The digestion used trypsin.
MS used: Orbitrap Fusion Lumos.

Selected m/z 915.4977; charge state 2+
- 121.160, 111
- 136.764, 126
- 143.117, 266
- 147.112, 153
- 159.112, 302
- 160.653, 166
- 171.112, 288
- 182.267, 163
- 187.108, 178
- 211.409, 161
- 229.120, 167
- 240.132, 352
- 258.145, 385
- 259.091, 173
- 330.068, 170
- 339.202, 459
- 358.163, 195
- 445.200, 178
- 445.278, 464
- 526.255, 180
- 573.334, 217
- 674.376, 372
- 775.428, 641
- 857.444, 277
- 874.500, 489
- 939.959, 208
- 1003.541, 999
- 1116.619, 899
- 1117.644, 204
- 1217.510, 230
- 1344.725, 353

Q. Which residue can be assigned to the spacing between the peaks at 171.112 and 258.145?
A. Observed difference: 87.033. Matching residue: serine (S). Residue mass: 87.032.

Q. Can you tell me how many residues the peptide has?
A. It has 17 residues.

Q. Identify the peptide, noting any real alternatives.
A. GISVEEVIEVTTQNALK
Confidence: firm, 99%

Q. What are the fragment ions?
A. y1 at 147.11 | y4 at 445.28 | y5 at 573.33 | y6 at 674.38 | y7 at 775.43 | y8 at 874.50 | y9 at 1003.54 | y10 at 1116.62 | y12 at 1344.73 | b2 at 171.11 | b3 at 258.15 | b3-H2O at 240.13 | b4-H2O at 339.20 | a2 at 143.12 | int SV-CO at 159.11 | int SV at 187.11 | int VE at 229.12 | int EE at 259.09 | int TTQN at 445.20

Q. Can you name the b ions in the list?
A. b2 and b3.